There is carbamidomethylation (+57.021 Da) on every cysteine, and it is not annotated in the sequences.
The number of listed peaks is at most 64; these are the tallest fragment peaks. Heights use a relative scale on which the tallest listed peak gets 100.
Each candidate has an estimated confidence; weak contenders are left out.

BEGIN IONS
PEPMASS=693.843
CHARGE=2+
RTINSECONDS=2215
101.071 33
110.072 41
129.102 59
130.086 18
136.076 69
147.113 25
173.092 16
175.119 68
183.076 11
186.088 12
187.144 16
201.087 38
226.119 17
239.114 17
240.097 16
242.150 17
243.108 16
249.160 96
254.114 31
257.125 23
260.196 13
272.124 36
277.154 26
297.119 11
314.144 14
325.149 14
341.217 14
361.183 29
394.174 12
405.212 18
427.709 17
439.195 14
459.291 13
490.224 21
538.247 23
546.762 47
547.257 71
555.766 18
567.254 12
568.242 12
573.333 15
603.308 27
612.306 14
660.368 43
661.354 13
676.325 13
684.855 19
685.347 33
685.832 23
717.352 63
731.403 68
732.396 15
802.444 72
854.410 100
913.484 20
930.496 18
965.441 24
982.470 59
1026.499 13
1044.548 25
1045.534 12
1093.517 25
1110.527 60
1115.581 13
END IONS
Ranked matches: {"YIQQHNLEADR": "99%"}
Mods: none; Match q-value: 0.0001; Precursor neutral mass: 1385.671 Da
What each peak is: 854.410 (y7) | 249.160 (a2) | 547.257 (y9-NH3(2+)) | 136.076 (imm. Y) | 175.119 (y1) | 717.352 (y6) | 1110.527 (y9) | 982.470 (y8) | 546.762 (y9-H2O(2+)) | 110.072 (imm. H) | 101.071 (imm. Q) | 361.183 (y3) | 603.308 (y5) | 277.154 (b2) | 965.441 (y8-NH3) | 257.125 (int(QQ)) | 490.224 (y4) | 555.766 (y9(2+)) | 405.212 (b3) | 242.150 (int(IQ)) | 427.709 (y7(2+)) | 612.306 (y10(2+)) | 1026.499 (b8)
Looks chimeric with: EAAANNQDGKQLK/2 at m/z 693.85, with 147.113 (y1) | 201.087 (b2) | 260.196 (y2) | 272.124 (b3) | 930.496 (y8) | 1044.548 (y9) | 1115.581 (y10)

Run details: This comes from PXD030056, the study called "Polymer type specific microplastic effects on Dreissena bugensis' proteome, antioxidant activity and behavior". This one is from Dreissena rostriformis bugensis. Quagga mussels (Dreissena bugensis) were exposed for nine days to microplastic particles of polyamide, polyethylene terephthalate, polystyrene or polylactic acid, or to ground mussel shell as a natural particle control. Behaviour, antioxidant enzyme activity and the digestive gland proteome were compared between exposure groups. The sample: material: digestive gland. The peptides come from proteins digested with trypsin. The experiment used Q Exactive HF-X as its mass spectrometer.